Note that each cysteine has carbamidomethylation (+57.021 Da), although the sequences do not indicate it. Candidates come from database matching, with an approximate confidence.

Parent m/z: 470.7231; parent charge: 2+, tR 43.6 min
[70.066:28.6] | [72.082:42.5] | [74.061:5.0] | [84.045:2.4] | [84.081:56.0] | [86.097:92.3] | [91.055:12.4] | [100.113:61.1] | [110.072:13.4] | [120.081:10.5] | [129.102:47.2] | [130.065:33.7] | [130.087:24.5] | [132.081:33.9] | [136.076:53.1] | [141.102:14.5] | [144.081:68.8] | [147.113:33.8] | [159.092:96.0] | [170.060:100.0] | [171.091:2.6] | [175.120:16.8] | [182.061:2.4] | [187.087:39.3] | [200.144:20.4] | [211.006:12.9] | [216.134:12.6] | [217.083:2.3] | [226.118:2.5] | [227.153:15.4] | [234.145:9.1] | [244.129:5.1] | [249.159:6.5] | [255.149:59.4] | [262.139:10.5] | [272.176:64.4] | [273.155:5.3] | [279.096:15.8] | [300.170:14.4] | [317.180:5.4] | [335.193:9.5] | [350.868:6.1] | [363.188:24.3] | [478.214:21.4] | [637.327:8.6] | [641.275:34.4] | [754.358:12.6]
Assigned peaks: 147.113 (y1 +K), 262.139 (y2 +S(fo)), 363.188 (y3 +T), 478.214 (y4 +D), 641.275 (y5 +Y), 754.358 (y6 +I), 300.170 (b2 +WI), 129.102 (y1-H2O), 130.087 (y1-NH3), 244.129 (y2-H2O), 272.176 (a2), 74.061 (imm(T)), 84.081 (imm(K-NH3)), 86.097 (imm(L/I)), 136.076 (imm(Y)), 159.092 (imm(W))
Candidate sequences: {"WIYDTS(fo)K": "moderate", "WIYDT(fo)SK": "very low"}

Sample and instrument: Taxon: Arabidopsis thaliana. Experimental condition: strain: Col-0; material: roots; treatment: naphthyl acetic acid; dose: 5 µM; time: 3 days after treatment (17 days growth); medium: 0.3x Murashige and Skoog, 1% sucrose, liquid; extract: anti-GFP co-immunoprecipitation of crosslinked microsomes. Protease for the digest: trypsin. MS used: Q Exactive.